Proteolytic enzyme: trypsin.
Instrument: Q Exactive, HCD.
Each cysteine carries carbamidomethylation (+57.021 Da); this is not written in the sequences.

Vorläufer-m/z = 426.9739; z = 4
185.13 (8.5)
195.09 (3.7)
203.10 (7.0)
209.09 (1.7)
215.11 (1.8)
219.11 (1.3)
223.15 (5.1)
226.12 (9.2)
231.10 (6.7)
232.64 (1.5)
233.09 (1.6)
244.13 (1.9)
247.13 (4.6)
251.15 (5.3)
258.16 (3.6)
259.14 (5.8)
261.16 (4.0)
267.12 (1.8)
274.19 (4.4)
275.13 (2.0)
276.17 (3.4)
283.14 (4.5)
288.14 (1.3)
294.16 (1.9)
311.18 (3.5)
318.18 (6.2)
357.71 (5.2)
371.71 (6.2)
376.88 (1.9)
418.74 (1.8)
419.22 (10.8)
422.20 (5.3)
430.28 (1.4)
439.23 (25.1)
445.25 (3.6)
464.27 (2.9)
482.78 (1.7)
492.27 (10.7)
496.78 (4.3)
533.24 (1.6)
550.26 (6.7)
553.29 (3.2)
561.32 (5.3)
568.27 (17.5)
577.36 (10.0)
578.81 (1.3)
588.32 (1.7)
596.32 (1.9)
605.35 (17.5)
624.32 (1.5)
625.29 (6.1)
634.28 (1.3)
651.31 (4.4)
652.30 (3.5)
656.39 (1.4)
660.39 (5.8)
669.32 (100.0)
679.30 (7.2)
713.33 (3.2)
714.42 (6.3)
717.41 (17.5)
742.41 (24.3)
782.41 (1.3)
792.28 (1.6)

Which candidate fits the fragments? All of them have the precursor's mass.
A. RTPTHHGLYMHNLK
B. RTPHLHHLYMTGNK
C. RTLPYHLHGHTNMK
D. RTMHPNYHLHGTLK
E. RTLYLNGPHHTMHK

Final answer: B, RTPHLHHLYMTGNK. Matched b and y ions per candidate: 2 for A, 11 for B, 1 for C, 1 for D and 1 for E.

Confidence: almost certain, 99%
Peak assignments:
ion	m/z
y2-NH3	244.13
b2	258.16
y2	261.16
y3	318.18
b6++	371.71
y4	419.22
a4	464.27
b4	492.27
b8++	496.78
y5-NH3	533.24
y5	550.26
a5	577.36
b5-NH3	588.32
b5	605.35
y6	713.33
a6	714.42
b6	742.41